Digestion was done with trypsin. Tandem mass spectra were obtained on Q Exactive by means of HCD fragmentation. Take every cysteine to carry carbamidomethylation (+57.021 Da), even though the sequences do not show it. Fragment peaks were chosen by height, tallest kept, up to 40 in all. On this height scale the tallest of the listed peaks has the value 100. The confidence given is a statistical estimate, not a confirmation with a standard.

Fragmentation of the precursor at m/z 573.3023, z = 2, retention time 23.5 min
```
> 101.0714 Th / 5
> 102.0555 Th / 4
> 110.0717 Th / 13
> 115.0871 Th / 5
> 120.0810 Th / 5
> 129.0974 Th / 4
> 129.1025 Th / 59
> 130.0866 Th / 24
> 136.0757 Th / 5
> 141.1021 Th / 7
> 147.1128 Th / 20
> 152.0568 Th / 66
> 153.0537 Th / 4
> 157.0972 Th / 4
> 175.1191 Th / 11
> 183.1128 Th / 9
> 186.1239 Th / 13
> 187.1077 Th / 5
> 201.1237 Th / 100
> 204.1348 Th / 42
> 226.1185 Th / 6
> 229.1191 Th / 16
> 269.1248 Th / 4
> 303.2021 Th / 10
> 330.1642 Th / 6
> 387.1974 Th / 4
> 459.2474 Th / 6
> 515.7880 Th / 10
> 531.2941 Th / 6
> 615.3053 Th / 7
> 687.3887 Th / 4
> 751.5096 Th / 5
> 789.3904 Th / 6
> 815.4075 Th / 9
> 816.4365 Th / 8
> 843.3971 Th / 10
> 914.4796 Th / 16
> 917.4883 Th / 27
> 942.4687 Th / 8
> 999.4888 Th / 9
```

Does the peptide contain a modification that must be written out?
Negative.

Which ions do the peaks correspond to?
201.1237: a2; 129.1025: y1-H2O; 204.1348: y2; 917.4883: y8; 130.0866: y1-NH3; 147.1128: y1; 229.1191: b2; 914.4796: a8; 186.1239: y2-H2O; 303.2021: y3; 515.7880: y9++; 843.3971: b7; 815.4075: a7; 999.4888: b9; 942.4687: b8; 816.4365: y7; 615.3053: b5; 531.2941: y5; 459.2474: y8++; 330.1642: b3; 187.1077: y2-NH3; 102.0555: E immonium; 687.3887: y6; 157.0972: internal VG; 387.1974: internal TER

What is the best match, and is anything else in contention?
DLTERPMVGK
Certainty: firm
Other possibilities: none close

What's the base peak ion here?
Ion a2 is the peak at m/z 201.1237: the first 2 residues (DL), charge 1+, minus CO.

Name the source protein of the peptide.
WSC domain-containing protein (BOX15_Mlig032065g1, A0A267G580), residues 652 to 661 (not unique: other genes encoding it, 4).

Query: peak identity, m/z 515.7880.
What appears at m/z 515.7880 is y9++, namely the last 9 residues (LTERPMVGK), charge 2+.

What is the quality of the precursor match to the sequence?
We calculate m/z 573.3028, so the error is -0.9 ppm.